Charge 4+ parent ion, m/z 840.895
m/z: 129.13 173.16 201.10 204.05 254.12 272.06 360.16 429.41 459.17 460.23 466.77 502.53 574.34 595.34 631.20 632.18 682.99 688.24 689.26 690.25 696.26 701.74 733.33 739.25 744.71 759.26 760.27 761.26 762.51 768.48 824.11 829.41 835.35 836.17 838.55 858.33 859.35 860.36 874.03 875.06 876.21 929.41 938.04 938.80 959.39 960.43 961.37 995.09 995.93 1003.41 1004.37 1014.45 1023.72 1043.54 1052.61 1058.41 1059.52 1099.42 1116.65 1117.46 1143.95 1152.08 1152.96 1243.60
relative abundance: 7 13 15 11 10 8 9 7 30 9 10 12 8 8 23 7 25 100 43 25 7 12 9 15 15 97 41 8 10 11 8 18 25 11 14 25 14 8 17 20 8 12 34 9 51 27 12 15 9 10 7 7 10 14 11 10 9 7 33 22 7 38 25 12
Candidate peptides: {"KSASSTGANAGAGEDGKADAQNGGEAVTVAGGDVGGAR": 0.99}
Backbone bonds with an ion: 19 of 37
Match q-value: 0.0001
Precursor neutral mass: 3359.551 Da
Stretches of unproven order: K1-G11, G13-E14, D15-D19, G35-R38
Labelled peaks:
y8	688.24
y9	759.26
y11	959.39
y8 13C	689.26
y9 13C	760.27
b26 2+	1152.08
b21 2+	938.04
b25 2+	1116.65
y5	459.17
y11 13C	960.43
y10	858.33
y7	631.20
b19-H2O 2+ or y28 3+	829.41
b20 2+	874.03
b22 2+	995.09
y10 13C	859.35
b19 2+	838.55
b24 3+	701.74
b26 3+	768.48
y12	1058.41
b23 2+	1023.72
b11 2+	466.77
b12	1003.41
y4	360.16
y5 13C	460.23
y12 13C	1059.52
y6	574.34
b14 2+	595.34
b23-H2O 2+	1014.45
y7 13C	632.18
b12 13C	1004.37

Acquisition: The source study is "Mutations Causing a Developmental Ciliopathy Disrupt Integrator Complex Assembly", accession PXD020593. Species listed for the study: Drosophila melanogaster and Homo sapiens. Sample details: strain: S2. The proteins had been digested by trypsin. Acquisition was done on Orbitrap Fusion. The fragment scans are low resolution (about ±0.5 m/z).